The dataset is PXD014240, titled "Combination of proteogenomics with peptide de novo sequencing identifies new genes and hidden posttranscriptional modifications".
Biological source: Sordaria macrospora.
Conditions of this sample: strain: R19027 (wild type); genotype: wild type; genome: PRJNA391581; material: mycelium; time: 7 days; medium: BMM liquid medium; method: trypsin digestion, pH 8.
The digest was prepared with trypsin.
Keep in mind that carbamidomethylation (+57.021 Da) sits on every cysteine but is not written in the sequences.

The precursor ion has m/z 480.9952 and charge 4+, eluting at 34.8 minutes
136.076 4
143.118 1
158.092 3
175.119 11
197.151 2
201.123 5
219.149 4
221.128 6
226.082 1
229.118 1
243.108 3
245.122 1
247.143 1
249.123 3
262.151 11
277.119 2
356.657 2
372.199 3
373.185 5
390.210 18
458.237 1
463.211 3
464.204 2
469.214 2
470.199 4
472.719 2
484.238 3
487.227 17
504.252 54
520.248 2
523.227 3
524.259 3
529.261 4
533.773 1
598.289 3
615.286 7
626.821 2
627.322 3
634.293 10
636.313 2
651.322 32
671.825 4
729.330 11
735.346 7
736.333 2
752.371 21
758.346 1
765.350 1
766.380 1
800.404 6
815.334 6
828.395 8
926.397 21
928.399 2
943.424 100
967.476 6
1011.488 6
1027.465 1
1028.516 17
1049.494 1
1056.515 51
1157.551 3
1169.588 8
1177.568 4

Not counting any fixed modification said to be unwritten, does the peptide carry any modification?
Modifications to report: none.

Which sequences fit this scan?
  KYEGHNVDILTFNQSR (0.99)

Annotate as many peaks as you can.
136.08  immonium Y
158.09  y1-NH3+
175.12  y1+
201.12  internal DI-CO
221.13  internal TF-CO
229.12  internal DI
243.11  internal NQ
245.12  y2-NH3+
249.12  internal TF
262.15  y2+
356.66  b6-NH3++
372.20  y3-H2O+
373.19  y3-NH3+
390.21  y3+
463.21  b8-H2O++
487.23  y4-NH3+
504.25  y4+
520.25  b9-NH3++
598.29  y15+++
615.29  b5+
626.82  b11-H2O++
634.29  y5-NH3+
651.32  y5+
729.33  b6+
735.35  y6-NH3+
752.37  y6+
766.38  b13++
800.40  a7+
828.40  b7+
926.40  b8-NH3+
943.42  b8+
1028.52  a9+
1056.52  b9+
1169.59  b10+

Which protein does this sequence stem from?
UTP--glucose-1-phosphate uridylyltransferase (SMACR_04810, A0A8S8ZWD4), residues 193 to 208.